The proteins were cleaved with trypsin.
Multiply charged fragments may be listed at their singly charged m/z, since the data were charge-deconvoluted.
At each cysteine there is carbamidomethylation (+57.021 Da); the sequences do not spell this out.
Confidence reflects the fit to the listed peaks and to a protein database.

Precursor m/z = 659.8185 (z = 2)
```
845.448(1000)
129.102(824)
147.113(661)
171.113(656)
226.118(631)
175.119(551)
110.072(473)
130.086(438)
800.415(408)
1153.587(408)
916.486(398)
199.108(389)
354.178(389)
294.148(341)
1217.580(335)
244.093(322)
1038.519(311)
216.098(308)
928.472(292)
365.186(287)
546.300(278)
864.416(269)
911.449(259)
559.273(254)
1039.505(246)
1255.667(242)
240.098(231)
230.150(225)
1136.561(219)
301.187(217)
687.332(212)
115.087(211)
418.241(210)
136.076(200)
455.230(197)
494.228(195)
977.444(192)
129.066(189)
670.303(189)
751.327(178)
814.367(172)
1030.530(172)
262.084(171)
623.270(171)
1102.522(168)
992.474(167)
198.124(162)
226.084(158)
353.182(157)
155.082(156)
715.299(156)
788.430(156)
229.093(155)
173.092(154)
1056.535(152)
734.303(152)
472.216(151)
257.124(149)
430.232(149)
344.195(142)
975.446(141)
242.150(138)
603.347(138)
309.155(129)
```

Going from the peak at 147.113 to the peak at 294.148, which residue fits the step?
Observed 147.035, residue mass 147.035, matched to methionine (M) with oxidation.

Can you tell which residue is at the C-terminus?
Residue: lysine (K).

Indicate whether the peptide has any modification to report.
Yes. The peptide carries the following: oxidation on M10.

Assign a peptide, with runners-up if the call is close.
TPQQLQEEAM[Oxidation]K (confidence 99%)

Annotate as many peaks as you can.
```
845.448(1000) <?>
129.102(824) <y1-H2O>
147.113(661) <y1>
171.113(656) <a2>
226.118(631) <?>
175.119(551) <?>
110.072(473) <?>
130.086(438) <y1-NH3>
800.415(408) <y7-CH4SO>
1153.587(408) <y10-CH4SO>
916.486(398) <?>
199.108(389) <b2>
354.178(389) <int. PQQ>
294.148(341) <y2>
1217.580(335) <y10>
244.093(322) <?>
1038.519(311) <?>
216.098(308) <?>
928.472(292) <y8-CH4SO>
365.186(287) <y3>
546.300(278) <?>
864.416(269) <y7>
911.449(259) <?>
559.273(254) <y5-CH4SO>
1039.505(246) <?>
1255.667(242) <?>
240.098(231) <?>
230.150(225) <y2-CH4SO>
1136.561(219) <?>
301.187(217) <y3-CH4SO>
687.332(212) <y6-CH4SO>
115.087(211) <?>
418.241(210) <?>
136.076(200) <?>
455.230(197) <b4>
494.228(195) <y4>
977.444(192) <?>
129.066(189) <?>
670.303(189) <?>
751.327(178) <y6>
814.367(172) <?>
1030.530(172) <?>
262.084(171) <?>
623.270(171) <y5>
1102.522(168) <y9-H2O>
992.474(167) <y8>
198.124(162) <?>
226.084(158) <?>
353.182(157) <?>
155.082(156) <?>
715.299(156) <?>
788.430(156) <?>
229.093(155) <?>
173.092(154) <?>
1056.535(152) <y9-CH4SO>
734.303(152) <y6-NH3>
472.216(151) <?>
257.124(149) <?>
430.232(149) <y4-CH4SO>
344.195(142) <?>
975.446(141) <y8-NH3>
242.150(138) <?>
603.347(138) <?>
309.155(129) <b3-H2O>
```

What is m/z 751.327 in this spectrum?
Identity of m/z 751.327: y6 - the last 6 residues (QEEAMK), charge 1+.

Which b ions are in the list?
b2 and b4.

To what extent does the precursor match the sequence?
The expected m/z is 659.8190, making the error -0.8 ppm.

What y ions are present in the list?
y1, y2, y3, y4, y5, y6, y7, y8 and y10.